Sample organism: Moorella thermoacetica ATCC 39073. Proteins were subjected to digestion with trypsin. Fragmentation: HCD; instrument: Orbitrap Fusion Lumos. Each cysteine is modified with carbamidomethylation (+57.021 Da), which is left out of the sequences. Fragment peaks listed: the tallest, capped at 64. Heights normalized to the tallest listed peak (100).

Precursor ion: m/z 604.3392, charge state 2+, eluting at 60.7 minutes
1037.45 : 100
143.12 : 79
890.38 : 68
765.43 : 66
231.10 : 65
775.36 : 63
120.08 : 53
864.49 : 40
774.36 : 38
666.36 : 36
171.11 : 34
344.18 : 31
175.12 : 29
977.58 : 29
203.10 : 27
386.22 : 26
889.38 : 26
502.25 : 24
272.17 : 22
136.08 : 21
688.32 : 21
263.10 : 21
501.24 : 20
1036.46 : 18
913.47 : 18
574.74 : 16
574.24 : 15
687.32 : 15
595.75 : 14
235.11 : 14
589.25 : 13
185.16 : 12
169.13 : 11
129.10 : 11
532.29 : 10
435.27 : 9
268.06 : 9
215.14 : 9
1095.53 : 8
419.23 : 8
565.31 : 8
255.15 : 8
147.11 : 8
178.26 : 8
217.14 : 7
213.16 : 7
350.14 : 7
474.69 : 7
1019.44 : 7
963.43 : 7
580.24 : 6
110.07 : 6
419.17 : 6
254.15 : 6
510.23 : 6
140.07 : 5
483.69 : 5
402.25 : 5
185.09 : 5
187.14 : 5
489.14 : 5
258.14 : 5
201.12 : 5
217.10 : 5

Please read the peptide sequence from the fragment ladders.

The neutral mass calculated from the precursor m/z 604.3392 and charge 2+ is 1206.664 Da.

The y series is read from the C-terminus and starts from water plus a proton (19.018):
y1 175.12: +156.10 = R
y3 402.25: +227.13 = a gap consistent with A + R, or L/I + N, or Q + V
y4 565.31: +163.06 = Y
y5 666.36: +101.05 = T
y6 765.43: +99.07 = V
y7 864.49: +99.06 = V
y8 977.58: +113.09 = L/I
MH+ exceeds the last y ion by 230.09, corresponding to a gap consistent with E + T, or M + V

b series, reading in from the N-terminus, initial value a proton (1.007):
b2 231.10: +230.09 = a gap consistent with E + T, or M + V
b3 344.18: +113.08 = L/I

Putting the steps together: [230.09 Da]LVVTY[227.13 Da]R. This is not a full sequence. L is written for L/I.

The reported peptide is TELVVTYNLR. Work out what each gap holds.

230.09: TE, 230.090 by calculation
227.13: NL, 227.127 by calculation
Total: 1206.661 Da calculated, 1206.664 Da from the precursor.

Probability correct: 0.99
Marked peaks: 765.43 is y6, 231.10 is b2, 864.49 is y7, 666.36 is y5, 344.18 is b3, 175.12 is y1, 977.58 is y8, 203.10 is a2, 136.08 is Y immonium, 565.31 is y4, 402.25 is y3